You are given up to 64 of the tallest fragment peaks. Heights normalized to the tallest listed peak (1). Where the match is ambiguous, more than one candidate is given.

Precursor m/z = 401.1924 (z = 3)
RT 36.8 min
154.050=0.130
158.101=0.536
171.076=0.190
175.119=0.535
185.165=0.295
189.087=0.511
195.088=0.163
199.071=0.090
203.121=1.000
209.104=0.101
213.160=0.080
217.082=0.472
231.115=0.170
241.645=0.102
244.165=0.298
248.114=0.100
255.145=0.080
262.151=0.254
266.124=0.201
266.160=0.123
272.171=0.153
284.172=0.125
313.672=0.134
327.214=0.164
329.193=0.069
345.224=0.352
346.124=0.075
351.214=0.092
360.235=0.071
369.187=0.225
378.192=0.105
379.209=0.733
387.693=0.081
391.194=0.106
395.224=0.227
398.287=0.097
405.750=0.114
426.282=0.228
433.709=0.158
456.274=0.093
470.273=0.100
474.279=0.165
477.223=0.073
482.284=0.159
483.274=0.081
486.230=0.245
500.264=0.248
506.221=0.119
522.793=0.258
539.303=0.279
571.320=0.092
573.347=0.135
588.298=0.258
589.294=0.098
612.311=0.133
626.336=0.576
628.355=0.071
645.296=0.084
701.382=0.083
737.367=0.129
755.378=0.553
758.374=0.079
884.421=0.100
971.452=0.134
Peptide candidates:
  MVSEESGHGLR: 99%
Precursor mass error: -0.3 ppm
Bond coverage: 8 of 10
Residues the ladder does not order: M1-V2, G9-L10
Peak identities:
mz,ion
175.119,y1
203.121,a2
231.115,b2
241.645,y4++
313.672,y6++
327.214,y3-H2O
345.224,y3
346.124,int. SEE
369.187,y7-H2O++
378.192,y7++
433.709,y8-H2O++
477.223,y9-H2O++
482.284,y4
486.230,y9++
539.303,y5
626.336,y6
737.367,y7-H2O
755.378,y7
884.421,y8
971.452,y9

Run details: Species listed for the study: Alteromonas macleodii and Ruegeria pomeroyi DSS-3. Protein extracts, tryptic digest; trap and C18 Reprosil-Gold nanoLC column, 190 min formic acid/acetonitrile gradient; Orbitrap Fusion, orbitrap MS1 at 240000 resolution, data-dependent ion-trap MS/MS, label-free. Sample conditions: strain: DSS-3; material: cells; medium: glucose + acetate. The peptides result from digestion with trypsin. The mass spectrometer was Orbitrap Fusion.